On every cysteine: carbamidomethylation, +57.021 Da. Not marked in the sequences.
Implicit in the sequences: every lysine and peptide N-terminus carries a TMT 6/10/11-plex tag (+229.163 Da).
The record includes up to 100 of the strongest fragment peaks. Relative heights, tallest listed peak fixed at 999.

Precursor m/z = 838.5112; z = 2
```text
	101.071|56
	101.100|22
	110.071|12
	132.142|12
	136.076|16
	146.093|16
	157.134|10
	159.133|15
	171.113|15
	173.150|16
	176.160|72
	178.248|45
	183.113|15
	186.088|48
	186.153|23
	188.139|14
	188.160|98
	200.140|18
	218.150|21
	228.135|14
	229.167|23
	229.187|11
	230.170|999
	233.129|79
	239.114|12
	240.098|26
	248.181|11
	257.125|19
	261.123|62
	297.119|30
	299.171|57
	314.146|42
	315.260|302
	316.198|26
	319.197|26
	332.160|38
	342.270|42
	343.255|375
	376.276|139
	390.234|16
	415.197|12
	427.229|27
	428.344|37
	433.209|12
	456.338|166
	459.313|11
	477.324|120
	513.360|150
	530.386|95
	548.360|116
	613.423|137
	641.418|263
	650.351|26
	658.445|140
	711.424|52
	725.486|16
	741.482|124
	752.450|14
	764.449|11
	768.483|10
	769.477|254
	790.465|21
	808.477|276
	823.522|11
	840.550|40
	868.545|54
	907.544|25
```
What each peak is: imm(Q) at 101.071, imm(Y) at 136.076, internal LG at 171.113, internal GQ at 186.088, internal QV-CO at 200.140, internal QV at 228.135, intact tag at 230.170, internal PY-CO at 233.129, internal QQ at 257.125, internal PY at 261.123, internal LGQ at 299.171, internal GQQ at 314.146, a(1)+ at 315.260, internal PYA at 332.160, b(1)+ at 343.255, y(1)+ at 376.276, internal LGQQ at 427.229, a(2)+ at 428.344, internal PYAT at 433.209, b(2)+ at 456.338, y(2)-H2O+ at 459.313, y(2)+ at 477.324, b(3)+ at 513.360, y(3)+ at 548.360, a(4)+ at 613.423, b(4)+ at 641.418, y(4)+ at 711.424, a(5)+ at 741.482, b(5)-NH3+ at 752.450, b(5)+ at 769.477, y(5)-H2O+ at 790.465, y(5)+ at 808.477, a(6)+ at 840.550, b(6)+ at 868.545, y(6)+ at 907.544
Candidate: ILGQQVPYATK [99%]
Monoisotopic mass: 1675.0074 Da
Bonds covered: 10 of 10
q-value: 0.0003
From protein: Chitinase-3-like protein 1 (CHI3L1, P36222)
Protein positions: 311-321
Neutral mass: 1675.008 Da

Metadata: The biological material was derived from Homo sapiens. Sample conditions: material: secretome (cell culture supernatant). Protease for the digest: trypsin. The instrument in this experiment was Q Exactive.